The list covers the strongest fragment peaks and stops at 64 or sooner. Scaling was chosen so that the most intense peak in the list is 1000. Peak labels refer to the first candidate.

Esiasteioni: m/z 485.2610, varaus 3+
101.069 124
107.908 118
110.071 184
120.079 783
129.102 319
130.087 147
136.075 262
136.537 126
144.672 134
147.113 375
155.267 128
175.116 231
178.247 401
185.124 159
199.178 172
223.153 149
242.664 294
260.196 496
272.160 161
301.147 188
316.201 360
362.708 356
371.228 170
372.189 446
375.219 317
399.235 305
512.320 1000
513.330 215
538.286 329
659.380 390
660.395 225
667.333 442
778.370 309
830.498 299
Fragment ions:
y1 +K 147.113
y2 +I 260.196
y3 +D 375.219
y4 +Y 538.286
y5 +E 667.333
b3 +LRE 399.235
b4 +L 512.320
b5 +F 659.380
y1-H2O 129.102
y1-NH3 130.087
y6-NH3 778.370
immonium Q 101.069
immonium F 120.079
immonium Y 136.075
Candidate: LRELFQEYDIK
Assignment confidence: 0.99
Modified residues: none; Formula: C67H104N16O20; Matched intensity: 55%; Bond coverage: 8 of 10; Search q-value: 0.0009

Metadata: Experimental condition: organism: Saccharomyces cerevisiae. Proteins were digested with trypsin. The fragments were produced by HCD.